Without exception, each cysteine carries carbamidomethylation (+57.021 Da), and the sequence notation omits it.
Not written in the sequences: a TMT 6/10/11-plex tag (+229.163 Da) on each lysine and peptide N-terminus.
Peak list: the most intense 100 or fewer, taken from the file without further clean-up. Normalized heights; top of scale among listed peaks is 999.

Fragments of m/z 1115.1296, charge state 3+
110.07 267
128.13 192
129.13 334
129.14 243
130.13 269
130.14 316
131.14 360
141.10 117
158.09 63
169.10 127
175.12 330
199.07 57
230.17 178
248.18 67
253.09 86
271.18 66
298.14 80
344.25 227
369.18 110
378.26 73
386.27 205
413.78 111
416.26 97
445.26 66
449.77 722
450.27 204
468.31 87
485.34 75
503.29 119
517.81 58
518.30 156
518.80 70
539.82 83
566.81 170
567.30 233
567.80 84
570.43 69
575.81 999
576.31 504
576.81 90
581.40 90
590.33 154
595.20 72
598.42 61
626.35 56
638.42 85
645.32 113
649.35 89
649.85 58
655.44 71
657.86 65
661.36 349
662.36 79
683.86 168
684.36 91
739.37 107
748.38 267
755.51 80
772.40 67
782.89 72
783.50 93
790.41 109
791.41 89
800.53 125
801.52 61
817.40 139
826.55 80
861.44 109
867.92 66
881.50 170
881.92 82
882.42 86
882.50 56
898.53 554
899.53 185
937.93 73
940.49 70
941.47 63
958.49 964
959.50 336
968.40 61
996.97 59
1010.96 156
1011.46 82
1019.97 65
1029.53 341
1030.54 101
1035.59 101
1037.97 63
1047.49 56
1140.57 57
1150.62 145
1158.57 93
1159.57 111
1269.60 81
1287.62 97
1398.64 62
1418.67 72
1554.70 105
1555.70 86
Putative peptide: RVIGQDHDFS[+79.9663]ES[+79.9663]S[+79.9663]EEEAPAEASSGALR
Reliability: 95%
PTMs: phosphorylation on S10, phosphorylation on S12 and phosphorylation on S13 | Calculated mass: 3342.3683 Da | Precursor error: -0.4 ppm | Intensity explained: 82% | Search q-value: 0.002 | Organism: Homo sapiens | Residues whose order the peaks leave open: S10-E14, G24-L26
Annotation:
  175.12 y1
  416.26 y4
  503.29 y5
  590.33 y6
  661.36 y7
  790.41 y8
  861.44 y9
  958.49 y10
  1029.53 y11
  1158.57 y12
  1287.62 y13
  386.27 b1
  485.34 b2
  598.42 b3
  655.44 b4
  783.50 b5
  898.53 b6
  449.77 b6++
  1035.59 b7
  518.30 b7++
  1150.62 b8
  575.81 b8++
  649.35 b9++
  158.09 y1-NH3
  271.18 y2-NH3
  772.40 y8-H2O
  940.49 y10-H2O
  941.47 y10-NH3
  1140.57 y12-H2O
  1269.60 y13-H2O
  1398.64 y14-H2O
  468.31 b2-NH3
  581.40 b3-NH3
  638.42 b4-NH3
  881.50 b6-NH3
  566.81 b8-H2O++
  567.30 b8-NH3++
  683.86 b10-H3PO4++
  748.38 b11-H3PO4++
  570.43 a3
  755.51 a5
  141.10 int. AP-CO
  169.10 int. AP
  253.09 int. DH
  298.14 int. EAP
  369.18 int. EAPA
  110.07 imm. H
  230.17 cleaved tag
  128.13 reporter
  129.13 reporter
  129.14 reporter
  130.13 reporter
  130.14 reporter
  131.14 reporter
  450.27 b6++ M+1
  518.80 b7++ M+1
  576.31 b8++ M+1
  576.81 b8++ M+2
  649.85 b9++ M+1
  662.36 y7 M+1
  684.36 b10-H3PO4++ M+1
  791.41 y8 M+1
  882.50 b6-NH3 M+1
  899.53 b6 M+1
  959.50 y10 M+1
  1030.54 y11 M+1
  1159.57 y12 M+1

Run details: Organism: Homo sapiens. Conditions of this sample: material: biliary tract cancer cells; strain: KKU-100; time: 30 min; extract: Fe(III)-IMAC phosphopeptide enrichment. Proteins were subjected to digestion with trypsin. Instrument: Q Exactive.